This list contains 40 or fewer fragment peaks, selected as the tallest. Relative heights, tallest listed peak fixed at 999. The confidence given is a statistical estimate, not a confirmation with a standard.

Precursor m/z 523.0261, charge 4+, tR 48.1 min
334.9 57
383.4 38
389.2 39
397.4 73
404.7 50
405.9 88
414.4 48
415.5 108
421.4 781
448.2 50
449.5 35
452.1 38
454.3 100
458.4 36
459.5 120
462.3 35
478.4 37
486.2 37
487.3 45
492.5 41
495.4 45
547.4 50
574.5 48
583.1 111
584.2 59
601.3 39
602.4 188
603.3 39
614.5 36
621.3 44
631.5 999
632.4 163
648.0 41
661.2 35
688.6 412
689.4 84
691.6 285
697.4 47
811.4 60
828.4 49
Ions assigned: {"y(10)++": 631.5, "y(10)+++": 421.4, "y(11)++": 688.6, "y(11)+++": 459.5, "y(9)++ or b(10)-H2O++": 583.1, "y(7)++ or b(8)-H2O++": 454.3, "b(7)-H2O++": 405.9, "y(4)+": 547.4, "b(7)+": 828.4, "b(5)+": 601.3, "b(4)+": 486.2}
First choice: QKTQDINPQEVFNPFKR
Probability correct: 99%
Monoisotopic mass: 2088.0752 Da | Share of listed intensity explained: 59% | Bond coverage: 5 of 16 | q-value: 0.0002 | Protein: Trafficking protein particle complex II-specific subunit 120 (TRS120, Q04183) | Protein positions: 688-704 | Protein's organism: Saccharomyces cerevisiae | Order not fixed by the main ion series: Q1-Q4, P8-N13, P14-R17

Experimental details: The sample was prepared from Saccharomyces cerevisiae. Experimental condition: material: cells; treatment: DSSO crosslinking 2.5 mM; extract: GFP-Trap pull-down. Proteins were digested with trypsin. Instrument: LTQ Orbitrap Velos; fragmentation: CID. Fragment tolerance: 0.5 m/z.